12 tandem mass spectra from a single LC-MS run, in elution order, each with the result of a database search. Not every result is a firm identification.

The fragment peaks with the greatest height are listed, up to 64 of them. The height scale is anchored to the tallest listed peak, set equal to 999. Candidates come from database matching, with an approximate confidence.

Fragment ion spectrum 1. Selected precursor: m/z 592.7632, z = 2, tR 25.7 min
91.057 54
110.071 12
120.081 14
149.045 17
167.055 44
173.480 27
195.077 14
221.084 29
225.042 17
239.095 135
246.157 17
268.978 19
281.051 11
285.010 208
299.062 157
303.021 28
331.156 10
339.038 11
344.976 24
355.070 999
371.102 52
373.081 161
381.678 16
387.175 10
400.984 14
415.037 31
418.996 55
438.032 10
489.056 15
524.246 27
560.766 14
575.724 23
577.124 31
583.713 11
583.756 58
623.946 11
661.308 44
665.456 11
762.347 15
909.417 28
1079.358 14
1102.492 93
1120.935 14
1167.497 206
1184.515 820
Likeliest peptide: QM[Oxidation]FTHYDRA (prob. 0.90)
Calculated mass: 1183.5080 Da
Error: +3.2 ppm
Taxon: Homo sapiens
Neutral mass: 1183.512 Da
Peak annotations: 1184.515: parent; 583.756: parent-H2O(2+); 661.308: y5; 909.417: y7; 524.246: y4; 246.157: y2; 381.678: y6(2+); 762.347: y6; 120.081: immonium F; 560.766: parent-CH4SO(2+); 110.071: immonium H; 331.156: y5(2+)

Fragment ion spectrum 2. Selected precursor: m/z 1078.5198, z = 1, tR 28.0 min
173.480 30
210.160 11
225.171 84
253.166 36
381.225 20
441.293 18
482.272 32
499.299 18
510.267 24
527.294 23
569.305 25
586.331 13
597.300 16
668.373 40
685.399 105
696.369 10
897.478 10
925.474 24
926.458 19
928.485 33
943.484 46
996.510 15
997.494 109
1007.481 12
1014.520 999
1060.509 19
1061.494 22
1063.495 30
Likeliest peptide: RLQESVM[Oxidation]EA (prob. 0.60); other (prob. 0.40)
Neutral mass: 1077.513 Da
Peak annotations: 1014.520: parent-CH4SO; 925.474: b8-CH4SO; 510.267: b4-NH3; 527.294: b4; 1061.494: parent-NH3; 1060.509: parent-H2O; 499.299: a4; 597.300: b5-NH3; 696.369: b6-NH3

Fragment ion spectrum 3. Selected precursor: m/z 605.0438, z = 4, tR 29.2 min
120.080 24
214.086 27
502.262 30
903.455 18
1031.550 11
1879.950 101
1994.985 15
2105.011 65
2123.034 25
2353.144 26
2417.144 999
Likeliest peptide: FM[Oxidation]QDPDEEHLKKSSQVPRTE (prob. 0.90)
Calculated mass: 2416.1329 Da
Error: +5.5 ppm
Taxon: Homo sapiens
Neutral mass: 2416.146 Da
Peak annotations: 2417.144: parent; 1879.950: y16; 2105.011: y18-H2O; 502.262: y4; 2123.034: y18; 120.080: immonium F; 903.455: y8; 1994.985: y17; 1031.550: y9

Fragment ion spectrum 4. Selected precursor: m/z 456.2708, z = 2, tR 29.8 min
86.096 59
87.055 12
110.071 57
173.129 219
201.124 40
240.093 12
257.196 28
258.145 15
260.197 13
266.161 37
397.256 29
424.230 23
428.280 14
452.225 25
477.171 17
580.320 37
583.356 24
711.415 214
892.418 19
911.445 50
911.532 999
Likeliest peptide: SLGASVHKI (prob. 0.99)
Calculated mass: 910.5236 Da
Error: +3.8 ppm
Taxon: Homo sapiens
Neutral mass: 910.527 Da
Peak annotations: 911.532: parent; 173.129: a2; 711.415: y7; 86.096: immonium L/I; 110.071: immonium H; 201.124: b2; 397.256: y3; 583.356: y5; 258.145: b3; 260.197: y2

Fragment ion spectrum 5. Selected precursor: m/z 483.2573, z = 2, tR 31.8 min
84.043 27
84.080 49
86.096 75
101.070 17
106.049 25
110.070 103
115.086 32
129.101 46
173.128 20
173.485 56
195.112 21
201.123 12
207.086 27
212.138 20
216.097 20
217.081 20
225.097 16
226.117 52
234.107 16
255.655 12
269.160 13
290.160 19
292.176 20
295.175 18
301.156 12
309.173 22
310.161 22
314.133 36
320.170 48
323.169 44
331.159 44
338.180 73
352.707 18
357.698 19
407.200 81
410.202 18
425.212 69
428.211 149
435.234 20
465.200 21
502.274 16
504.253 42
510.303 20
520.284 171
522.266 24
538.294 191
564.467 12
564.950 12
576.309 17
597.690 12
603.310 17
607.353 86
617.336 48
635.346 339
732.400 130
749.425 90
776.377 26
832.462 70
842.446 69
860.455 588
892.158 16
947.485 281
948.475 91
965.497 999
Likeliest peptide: SLHSLPPQS (prob. 0.98)
Calculated mass: 964.4978 Da
Error: +2.3 ppm
Taxon: Homo sapiens
Neutral mass: 964.500 Da
Peak annotations: 965.497: parent; 860.455: b8; 635.346: b6; 538.294: b5; 520.284: b5-H2O; 428.211: y4; 732.400: b7; 110.070: immonium H; 607.353: a6; 407.200: b4-H2O; 86.096: immonium L/I; 338.180: b3; 832.462: a8; 842.446: b8-H2O; 425.212: b4; 226.117: PQ internal; 320.170: b3-H2O; 617.336: b6-H2O; 331.159: y3; 323.169: PPQ internal; 314.133: y3-NH3; 207.086: HS-H2O internal; 84.043: immonium Q-NH3; 106.049: y1; 309.173: b6-H2O(2+); 195.112: PP internal; 216.097: y2-H2O; 173.128: a2; 435.234: HSLP internal; 510.303: a5; 217.081: y2-NH3; 357.698: b7-H2O(2+); 410.202: y4-H2O; 101.070: immonium Q; 225.097: HS internal; 234.107: y2; 201.123: b2

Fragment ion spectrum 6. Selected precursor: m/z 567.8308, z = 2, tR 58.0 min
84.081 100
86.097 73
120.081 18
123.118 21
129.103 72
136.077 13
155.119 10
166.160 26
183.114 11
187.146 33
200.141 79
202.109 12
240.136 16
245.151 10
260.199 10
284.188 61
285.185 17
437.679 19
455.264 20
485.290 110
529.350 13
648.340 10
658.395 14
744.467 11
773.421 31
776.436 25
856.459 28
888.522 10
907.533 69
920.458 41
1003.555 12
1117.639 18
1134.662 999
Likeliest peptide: NIYKDLQKL (prob. 0.90)
Calculated mass: 1133.6445 Da
Error: +2.3 ppm
Taxon: Homo sapiens
Neutral mass: 1133.647 Da
Peak annotations: 84.081: immonium K-NH3; 200.141: a2; 86.097: immonium L/I; 907.533: y7; 136.077: immonium Y; 1003.555: b8; 744.467: y6; 260.199: y2

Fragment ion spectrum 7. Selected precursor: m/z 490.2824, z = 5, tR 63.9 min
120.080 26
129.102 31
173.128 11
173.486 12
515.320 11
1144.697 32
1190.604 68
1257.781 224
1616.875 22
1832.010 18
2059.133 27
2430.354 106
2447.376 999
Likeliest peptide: KLFNLSKEDDVRQYVVRKPL (prob. 0.60); other (prob. 0.40)
Neutral mass: 2446.376 Da
Peak annotations: 2447.376: parent; 1257.781: y10; 1190.604: b10; 2059.133: y17; 120.080: immonium F; 1616.875: y13; 1832.010: y15

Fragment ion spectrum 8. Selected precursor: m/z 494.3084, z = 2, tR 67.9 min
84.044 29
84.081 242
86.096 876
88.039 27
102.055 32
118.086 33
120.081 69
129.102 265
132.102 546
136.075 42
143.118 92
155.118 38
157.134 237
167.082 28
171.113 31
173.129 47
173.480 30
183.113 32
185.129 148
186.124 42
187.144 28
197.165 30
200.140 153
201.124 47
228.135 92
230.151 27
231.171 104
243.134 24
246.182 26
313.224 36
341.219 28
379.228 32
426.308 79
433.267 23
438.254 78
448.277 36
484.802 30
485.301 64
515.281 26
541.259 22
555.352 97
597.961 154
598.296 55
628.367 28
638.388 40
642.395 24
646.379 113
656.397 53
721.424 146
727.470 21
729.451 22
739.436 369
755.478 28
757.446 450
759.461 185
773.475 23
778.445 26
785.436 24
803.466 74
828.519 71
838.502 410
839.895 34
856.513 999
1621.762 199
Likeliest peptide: KLALETTVL (prob. 0.95)
Calculated mass: 986.6012 Da
Error: +1.1 ppm
Taxon: Homo sapiens
Neutral mass: 986.602 Da
Peak annotations: 856.513: b8; 86.096: immonium L/I; 132.102: y1; 757.446: b7; 838.502: b8-H2O; 739.436: b7-H2O; 84.081: immonium K-NH3; 157.134: LA-CO internal; 185.129: LA internal; 231.171: y2; 555.352: b5; 426.308: b4; 828.519: a8; 485.301: parent-H2O(2+); 656.397: b6; 201.124: TV internal; 173.129: TV-CO internal; 638.388: b6-H2O; 313.224: b3; 102.055: immonium E; 379.228: b7(2+); 183.113: TV-H2O internal; 84.044: immonium E-H2O; 243.134: LE internal; 433.267: y4; 729.451: a7

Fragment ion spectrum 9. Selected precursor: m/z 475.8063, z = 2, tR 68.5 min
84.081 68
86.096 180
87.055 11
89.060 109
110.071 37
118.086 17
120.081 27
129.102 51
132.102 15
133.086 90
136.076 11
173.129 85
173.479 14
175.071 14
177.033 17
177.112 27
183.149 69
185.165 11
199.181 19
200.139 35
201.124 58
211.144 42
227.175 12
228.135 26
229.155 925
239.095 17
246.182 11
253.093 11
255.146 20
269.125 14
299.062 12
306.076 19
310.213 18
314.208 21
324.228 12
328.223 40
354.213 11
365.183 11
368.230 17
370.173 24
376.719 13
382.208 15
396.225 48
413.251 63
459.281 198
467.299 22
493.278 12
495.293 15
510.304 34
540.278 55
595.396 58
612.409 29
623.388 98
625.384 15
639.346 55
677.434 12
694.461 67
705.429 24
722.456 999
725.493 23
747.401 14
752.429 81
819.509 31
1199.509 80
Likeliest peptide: KLGNPIVPL (prob. 0.99)
Calculated mass: 949.5961 Da
Error: +2.1 ppm
Taxon: Homo sapiens
Neutral mass: 949.598 Da
Peak annotations: 722.456: b7; 229.155: y2; 86.096: immonium L/I; 623.388: b6; 84.081: immonium K-NH3; 694.461: a7; 413.251: b4; 595.396: a6; 396.225: b4-NH3; 211.144: y2-H2O; 328.223: y3; 510.304: b5; 819.509: b8; 705.429: b7-NH3; 310.213: y3-H2O; 382.208: LGNP internal; 132.102: y1; 269.125: GNP internal; 493.278: b5-NH3; 87.055: immonium N
Further peaks fit a co-eluting peptide: SLLVGIHDV, 2+, precursor 476.78. Ions: 118.086: y1; 201.124: b2; 314.208: b3; 370.173: y3; 540.278: y5; 639.346: y6; 752.429: y7

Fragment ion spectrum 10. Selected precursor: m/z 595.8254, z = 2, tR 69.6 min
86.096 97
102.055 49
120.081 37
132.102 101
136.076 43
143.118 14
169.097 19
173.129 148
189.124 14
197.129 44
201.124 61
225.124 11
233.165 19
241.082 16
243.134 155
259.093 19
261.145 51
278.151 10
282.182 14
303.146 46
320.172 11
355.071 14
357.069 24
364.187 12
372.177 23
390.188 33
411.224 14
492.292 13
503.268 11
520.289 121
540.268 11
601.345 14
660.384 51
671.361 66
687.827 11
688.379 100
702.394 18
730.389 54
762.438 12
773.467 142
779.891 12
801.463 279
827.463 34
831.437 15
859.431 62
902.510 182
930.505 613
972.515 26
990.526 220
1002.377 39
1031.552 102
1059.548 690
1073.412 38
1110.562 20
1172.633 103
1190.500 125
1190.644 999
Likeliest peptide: SLYRPALEEL (prob. 0.99)
Calculated mass: 1189.6343 Da
Error: +1.6 ppm
Taxon: Homo sapiens
Neutral mass: 1189.636 Da
Peak annotations: 1190.644: parent; 1059.548: b9; 930.505: b8; 801.463: b7; 990.526: y8; 902.510: a8; 243.134: y2-H2O; 173.129: a2; 773.467: a7; 520.289: b4; 1031.552: a9; 132.102: y1; 688.379: b6; 86.096: immonium L/I; 671.361: y6; 201.124: b2; 261.145: y2; 660.384: a6; 102.055: immonium E; 136.076: immonium Y; 827.463: y7; 390.188: y3; 972.515: y8-H2O; 372.177: y3-H2O; 259.093: EE internal; 169.097: PA internal; 241.082: EE-H2O internal; 282.182: PAL internal; 411.224: PALE internal; 492.292: a4; 364.187: b3; 320.172: YR internal; 540.268: PALEE internal; 503.268: y4

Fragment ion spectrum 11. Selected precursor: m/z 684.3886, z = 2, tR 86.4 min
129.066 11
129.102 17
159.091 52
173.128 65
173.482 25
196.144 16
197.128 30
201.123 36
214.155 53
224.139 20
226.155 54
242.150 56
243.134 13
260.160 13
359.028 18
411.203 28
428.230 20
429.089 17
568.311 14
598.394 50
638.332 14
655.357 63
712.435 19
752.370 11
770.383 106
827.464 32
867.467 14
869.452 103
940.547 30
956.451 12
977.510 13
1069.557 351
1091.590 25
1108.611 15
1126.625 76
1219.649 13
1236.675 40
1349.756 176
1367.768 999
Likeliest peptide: QLWLDNPKIQL (prob. 0.99)
Calculated mass: 1366.7609 Da
Error: +1.3 ppm
Taxon: Homo sapiens
Neutral mass: 1366.763 Da
Peak annotations: 1367.768: parent; 770.383: b6; 1126.625: y9; 242.150: b2; 214.155: a2; 159.091: immonium W; 598.394: y5; 1236.675: b10; 827.464: y7; 940.547: y8; 411.203: b3-NH3; 1091.590: b9-NH3; 428.230: b3; 224.139: b2-H2O; 712.435: y6; 1108.611: b9; 638.332: b5-H2O; 260.160: y2; 243.134: y2-NH3; 1219.649: b10-NH3; 752.370: b6-H2O

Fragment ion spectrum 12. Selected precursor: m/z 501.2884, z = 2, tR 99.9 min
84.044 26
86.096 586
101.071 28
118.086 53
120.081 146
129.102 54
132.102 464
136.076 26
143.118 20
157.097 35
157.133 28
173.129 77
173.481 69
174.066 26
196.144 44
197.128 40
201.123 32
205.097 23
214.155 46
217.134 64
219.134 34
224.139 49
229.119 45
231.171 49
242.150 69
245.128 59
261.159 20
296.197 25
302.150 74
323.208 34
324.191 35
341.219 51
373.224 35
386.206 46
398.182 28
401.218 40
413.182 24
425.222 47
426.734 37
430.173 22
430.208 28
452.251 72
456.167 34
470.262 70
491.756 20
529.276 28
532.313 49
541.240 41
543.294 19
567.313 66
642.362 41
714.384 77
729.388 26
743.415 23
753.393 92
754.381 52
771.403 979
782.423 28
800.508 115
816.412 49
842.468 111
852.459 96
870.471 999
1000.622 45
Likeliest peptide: QLVEPFGVI (prob. 0.99)
Calculated mass: 1000.5593 Da
Error: +2.9 ppm
Taxon: Homo sapiens
Neutral mass: 1000.562 Da
Peak annotations: 870.471: b8; 771.403: b7; 86.096: immonium L/I; 132.102: y1; 120.081: immonium F; 852.459: b8-H2O; 753.393: b7-H2O; 714.384: b6; 302.150: PFG internal; 452.251: b4-H2O; 470.262: b4; 242.150: b2; 567.313: b5; 217.134: PF-CO internal; 245.128: PF internal; 129.102: GV-CO internal; 754.381: b7-NH3; 341.219: b3; 532.313: y5; 231.171: y2; 224.139: b2-H2O; 214.155: a2; 229.119: VE internal; 401.218: PFGV internal; 157.097: GV internal; 324.191: b3-NH3; 323.208: b3-H2O; 201.123: VE-CO internal; 101.071: a1; 84.044: immonium E-H2O; 205.097: FG internal; 743.415: a7

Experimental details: The origin of the sample is Homo sapiens. Sample details: run type: fraction series; strain: SK-N-MC expressing HLA-A*02:01; material: cells; health: Ewing sarcoma; treatment: untreated; extract: HLA class I peptides (bb7.2 immunoprecipitation); fraction: 4. The samples were not digested with a protease. Instrument of acquisition: Orbitrap Fusion.